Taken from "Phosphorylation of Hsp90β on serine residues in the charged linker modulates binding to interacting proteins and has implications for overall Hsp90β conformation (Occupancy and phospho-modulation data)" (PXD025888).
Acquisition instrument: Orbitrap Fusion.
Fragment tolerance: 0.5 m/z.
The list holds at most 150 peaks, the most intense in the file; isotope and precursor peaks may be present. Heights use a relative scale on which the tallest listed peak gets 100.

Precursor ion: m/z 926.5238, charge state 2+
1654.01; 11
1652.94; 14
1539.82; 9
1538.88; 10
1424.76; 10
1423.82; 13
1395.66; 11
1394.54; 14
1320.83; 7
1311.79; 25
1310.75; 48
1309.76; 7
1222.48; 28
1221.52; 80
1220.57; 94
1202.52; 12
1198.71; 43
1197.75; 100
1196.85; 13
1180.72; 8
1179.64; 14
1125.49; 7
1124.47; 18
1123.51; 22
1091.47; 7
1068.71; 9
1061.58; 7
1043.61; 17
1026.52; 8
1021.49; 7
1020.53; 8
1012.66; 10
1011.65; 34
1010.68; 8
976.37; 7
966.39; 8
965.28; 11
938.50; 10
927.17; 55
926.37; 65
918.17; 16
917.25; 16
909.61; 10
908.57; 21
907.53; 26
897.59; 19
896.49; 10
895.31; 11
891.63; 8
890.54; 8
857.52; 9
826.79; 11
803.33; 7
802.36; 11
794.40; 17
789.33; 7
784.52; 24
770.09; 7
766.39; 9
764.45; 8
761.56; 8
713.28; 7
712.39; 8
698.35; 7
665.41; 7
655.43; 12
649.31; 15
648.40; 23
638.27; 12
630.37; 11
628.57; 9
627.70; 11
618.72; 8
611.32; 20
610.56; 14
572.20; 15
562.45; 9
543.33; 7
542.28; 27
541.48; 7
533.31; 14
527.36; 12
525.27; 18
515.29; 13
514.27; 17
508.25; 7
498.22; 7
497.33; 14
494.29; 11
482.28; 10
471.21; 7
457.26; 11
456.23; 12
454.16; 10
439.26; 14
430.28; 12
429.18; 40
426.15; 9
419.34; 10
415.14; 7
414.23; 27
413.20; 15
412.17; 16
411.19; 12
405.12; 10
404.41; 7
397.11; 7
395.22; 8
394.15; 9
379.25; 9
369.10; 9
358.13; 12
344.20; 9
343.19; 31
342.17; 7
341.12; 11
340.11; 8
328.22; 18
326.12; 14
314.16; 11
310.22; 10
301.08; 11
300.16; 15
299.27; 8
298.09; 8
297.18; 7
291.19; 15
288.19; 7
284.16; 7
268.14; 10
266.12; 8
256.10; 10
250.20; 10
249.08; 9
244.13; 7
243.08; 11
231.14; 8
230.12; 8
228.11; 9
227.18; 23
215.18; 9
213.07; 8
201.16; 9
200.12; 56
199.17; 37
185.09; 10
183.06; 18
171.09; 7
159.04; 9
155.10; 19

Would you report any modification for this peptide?
Yes, a heavy SILAC label on K10, a heavy SILAC label on K14 and a heavy SILAC label on K15.

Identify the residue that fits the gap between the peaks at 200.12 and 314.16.
Peak-to-peak difference 114.04; matches asparagine (N), residue mass 114.04.

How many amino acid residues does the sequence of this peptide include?
Residues: 15.

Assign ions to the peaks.
155.10 = y1, 159.04 = imm(W), 183.06 = b2-NH3, 200.12 = b2, 291.19 = y2, 297.18 = b3-NH3, 314.16 = b3, 404.41 = y3, 411.19 = b4-H2O, 412.17 = b4-NH3, 429.18 = b4, 430.28 = b4 isotope, 514.27 = a5, 525.27 = b5-NH3, 533.31 = y4, 542.28 = b5, 543.33 = b5 isotope, 630.37 = y5-H2O, 638.27 = b6-NH3, 648.40 = y5, 655.43 = b6, 770.09 = y12²⁺, 784.52 = y6, 897.59 = y7, 1011.65 = y8, 1012.66 = y8 isotope, 1068.71 = b9, 1197.75 = y9, 1198.71 = y9 isotope, 1310.75 = y10, 1311.79 = y10 isotope, 1423.82 = y11, 1424.76 = y11 isotope, 1538.88 = y12, 1539.82 = y12 isotope, 1652.94 = y13, 1654.01 = y13 isotope

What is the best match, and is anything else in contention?
1. AQNDLIWNIK[Label:13C(6)15N(2)]DELK[Label:13C(6)15N(2)]K[Label:13C(6)15N(2)] | almost certain, 99%

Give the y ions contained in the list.
y1, y2, y3, y4, y5, y6, y7, y8, y9, y10, y11, y12 and y13.

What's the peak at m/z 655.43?
That's b6 at m/z 655.43, in other words the first 6 residues (AQNDLI), charge 1+.

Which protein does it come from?
Poly [ADP-ribose] polymerase 1 (PARP1, P09874), residues 240 to 254.